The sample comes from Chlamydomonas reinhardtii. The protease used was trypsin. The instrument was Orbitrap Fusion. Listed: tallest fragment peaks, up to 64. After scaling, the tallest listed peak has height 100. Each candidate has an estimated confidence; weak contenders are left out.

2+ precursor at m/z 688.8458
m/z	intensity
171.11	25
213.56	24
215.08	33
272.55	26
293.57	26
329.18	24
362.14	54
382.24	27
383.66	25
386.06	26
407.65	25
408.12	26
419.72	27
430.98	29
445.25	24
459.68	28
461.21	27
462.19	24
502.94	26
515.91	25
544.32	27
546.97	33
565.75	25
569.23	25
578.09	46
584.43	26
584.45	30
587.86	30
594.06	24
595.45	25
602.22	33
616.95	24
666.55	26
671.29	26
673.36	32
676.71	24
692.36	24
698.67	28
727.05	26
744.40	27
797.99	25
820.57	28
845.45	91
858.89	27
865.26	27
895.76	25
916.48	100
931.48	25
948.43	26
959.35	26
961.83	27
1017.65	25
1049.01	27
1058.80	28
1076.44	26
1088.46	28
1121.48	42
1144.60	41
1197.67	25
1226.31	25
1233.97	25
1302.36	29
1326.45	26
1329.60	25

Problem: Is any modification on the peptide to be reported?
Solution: No, nothing to report.

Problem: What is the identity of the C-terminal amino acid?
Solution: Arginine [R].

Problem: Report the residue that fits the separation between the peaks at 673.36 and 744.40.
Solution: The two peaks differ by 71.04; this matches alanine (A), residue mass 71.04.

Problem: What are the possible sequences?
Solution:
- MTEVATAEGVNVR: 99%

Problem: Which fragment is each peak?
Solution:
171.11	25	unassigned
213.56	24	unassigned
215.08	33	b2-H2O
272.55	26	unassigned
293.57	26	unassigned
329.18	24	unassigned
362.14	54	b3
382.24	27	unassigned
383.66	25	unassigned
386.06	26	unassigned
407.65	25	unassigned
408.12	26	unassigned
419.72	27	unassigned
430.98	29	unassigned
445.25	24	unassigned
459.68	28	unassigned
461.21	27	b4
462.19	24	unassigned
502.94	26	unassigned
515.91	25	unassigned
544.32	27	y5
546.97	33	unassigned
565.75	25	unassigned
569.23	25	unassigned
578.09	46	unassigned
584.43	26	unassigned
584.45	30	unassigned
587.86	30	unassigned
594.06	24	unassigned
595.45	25	unassigned
602.22	33	unassigned
616.95	24	unassigned
666.55	26	unassigned
671.29	26	unassigned
673.36	32	y6
676.71	24	unassigned
692.36	24	unassigned
698.67	28	unassigned
727.05	26	unassigned
744.40	27	y7
797.99	25	unassigned
820.57	28	unassigned
845.45	91	y8
858.89	27	unassigned
865.26	27	unassigned
895.76	25	unassigned
916.48	100	y9
931.48	25	unassigned
948.43	26	unassigned
959.35	26	unassigned
961.83	27	unassigned
1017.65	25	unassigned
1049.01	27	unassigned
1058.80	28	unassigned
1076.44	26	unassigned
1088.46	28	unassigned
1121.48	42	unassigned
1144.60	41	y11
1197.67	25	unassigned
1226.31	25	unassigned
1233.97	25	unassigned
1302.36	29	unassigned
1326.45	26	unassigned
1329.60	25	unassigned